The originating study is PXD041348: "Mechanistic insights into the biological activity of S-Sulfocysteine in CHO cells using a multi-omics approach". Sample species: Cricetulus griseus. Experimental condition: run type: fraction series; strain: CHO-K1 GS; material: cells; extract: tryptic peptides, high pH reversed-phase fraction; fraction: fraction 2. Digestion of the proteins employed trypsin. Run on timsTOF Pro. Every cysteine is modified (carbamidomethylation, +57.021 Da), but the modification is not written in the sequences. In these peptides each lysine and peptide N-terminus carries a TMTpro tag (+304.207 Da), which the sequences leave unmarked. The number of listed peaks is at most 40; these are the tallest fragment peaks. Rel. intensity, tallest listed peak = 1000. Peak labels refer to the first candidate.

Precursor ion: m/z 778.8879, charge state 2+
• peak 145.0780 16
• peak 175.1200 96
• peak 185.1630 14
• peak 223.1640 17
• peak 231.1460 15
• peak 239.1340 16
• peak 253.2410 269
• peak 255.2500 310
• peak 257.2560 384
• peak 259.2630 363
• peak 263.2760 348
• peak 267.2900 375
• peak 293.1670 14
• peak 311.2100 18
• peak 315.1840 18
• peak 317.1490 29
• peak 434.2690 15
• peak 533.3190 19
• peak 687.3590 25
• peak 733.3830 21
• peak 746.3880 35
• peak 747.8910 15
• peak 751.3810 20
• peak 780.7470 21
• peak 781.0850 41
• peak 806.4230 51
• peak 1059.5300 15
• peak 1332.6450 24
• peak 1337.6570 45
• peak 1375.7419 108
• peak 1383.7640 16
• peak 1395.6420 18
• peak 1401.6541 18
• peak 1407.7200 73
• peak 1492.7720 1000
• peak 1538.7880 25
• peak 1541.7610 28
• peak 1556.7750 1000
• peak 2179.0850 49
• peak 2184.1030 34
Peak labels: 175.1200 [y1 +R], 533.3190 [b2 +EV], 806.4230 [b5 +SAD], 687.3590 [y6-CH4SO], 1059.5300 [y10-CH4SO], 1556.7750 [prec]
Proposed peptide: EVSADM(ox)CGVIR
Assignment confidence: highly likely, 90%
Modified residues: oxidation on M6; Formula: C57[13C]7H110N16[15N]2O22S2; Theoretical neutral mass: 1555.7659 Da; Error: -3.0 ppm; Bonds covered: 3 of 10; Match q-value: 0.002; Stretches of unproven order: E1-V2, S3-D5, M6-I10